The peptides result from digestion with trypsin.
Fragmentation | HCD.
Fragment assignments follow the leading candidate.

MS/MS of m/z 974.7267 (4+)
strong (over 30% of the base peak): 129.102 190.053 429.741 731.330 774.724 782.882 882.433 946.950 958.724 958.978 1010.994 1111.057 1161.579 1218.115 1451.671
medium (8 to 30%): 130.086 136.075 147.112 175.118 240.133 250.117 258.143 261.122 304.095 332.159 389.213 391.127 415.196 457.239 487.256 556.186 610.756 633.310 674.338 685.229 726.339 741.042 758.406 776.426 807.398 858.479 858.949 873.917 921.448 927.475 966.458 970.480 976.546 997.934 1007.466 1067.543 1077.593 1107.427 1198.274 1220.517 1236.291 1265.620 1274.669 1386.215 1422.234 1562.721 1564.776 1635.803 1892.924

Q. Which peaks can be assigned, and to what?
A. {"147.11": "y1", "389.21": "y3", "858.48": "y7", "429.74": "y7^2+", "487.26": "y8^2+", "1265.62": "y10", "633.31": "y10^2+", "1451.67": "y12", "726.34": "y12^2+", "1564.78": "y13", "782.88": "y13^2+", "1635.80": "y14", "882.43": "y15^2+", "1892.92": "y16", "946.95": "y16^2+", "1010.99": "y17^2+", "674.34": "y17^3+", "1067.54": "y18^2+", "1111.06": "y19^2+", "741.04": "y19^3+", "1161.58": "y20^2+", "774.72": "y20^3+", "1218.12": "y21^2+", "1274.67": "y22^2+", "1198.27": "y31^3+", "1236.29": "y32^3+", "190.05": "b1", "304.10": "b2", "391.13": "b3", "1107.43": "b9", "1220.52": "b10", "610.76": "b10^2+", "731.33": "b12^2+", "129.10": "y1-H2O", "130.09": "y1-NH3", "258.14": "y2-NH3", "873.92": "y15-NH3^2+", "1386.22": "y24-H2O^2+", "958.72": "precursor-CH4SO^4+", "970.48": "precursor-NH3^4+", "457.24": "KEQA internal", "136.08": "imm. Y", "958.98": "precursor-CH4SO^4+ isotope"}

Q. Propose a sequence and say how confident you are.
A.
  (ac)-M(ox)NSSDEEKQLQLITSLKEQAIGEYEDLRAENQK: confident

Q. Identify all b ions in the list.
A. b1, b2, b3, b9, b10 and b12.